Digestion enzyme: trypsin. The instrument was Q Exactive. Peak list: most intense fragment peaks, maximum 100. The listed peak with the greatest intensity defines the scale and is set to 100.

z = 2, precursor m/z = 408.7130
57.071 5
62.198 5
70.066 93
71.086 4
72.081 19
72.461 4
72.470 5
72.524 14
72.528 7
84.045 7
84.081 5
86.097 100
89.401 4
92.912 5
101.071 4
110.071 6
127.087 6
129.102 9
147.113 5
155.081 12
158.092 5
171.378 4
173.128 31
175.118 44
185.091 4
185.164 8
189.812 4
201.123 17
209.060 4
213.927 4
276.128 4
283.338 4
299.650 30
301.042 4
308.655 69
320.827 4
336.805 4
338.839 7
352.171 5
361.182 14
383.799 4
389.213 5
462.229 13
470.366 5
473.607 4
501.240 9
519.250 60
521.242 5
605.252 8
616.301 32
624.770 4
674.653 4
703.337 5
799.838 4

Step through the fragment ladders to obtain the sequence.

The uncharged mass of the precursor at m/z 408.7130 (2+) is 815.411 Da.

y series | from C-terminus | start H2O + H+ (19.018):
y1 175.118: +156.100 = R
y? 361.182: +186.064 = a gap (could be W, or A + D, or E + G, in either order)
y? 462.229: +101.047 = T
y? 519.250: +57.021 = G
y? 616.301: +97.051 = P
y? 703.337: +87.036 = S
Step from the last y ion to MH+: 113.08 = L/I

That gives LSPGT{186.064}R; these steps do not settle the rest. Each L may be isoleucine.

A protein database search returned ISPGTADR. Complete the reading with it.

AD accounts for the 186.064 gap (calc. 186.064).
Whole peptide: calculated 815.414 Da, measured 815.411.

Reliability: near certain
Fragment ions: immonium L/I at 86.097; immonium P at 70.066; y6²⁺ at 308.655; y5 at 519.250; y1 at 175.118; y6 at 616.301; a2 at 173.128; y6-H2O²⁺ at 299.650; b2 at 201.123; y3 at 361.182; y4 at 462.229; internal-PG at 155.081; y5-H2O at 501.240; internal-PG-CO at 127.087; y7²⁺ at 352.171; y1-NH3 at 158.092; y7 at 703.337; internal-SP at 185.091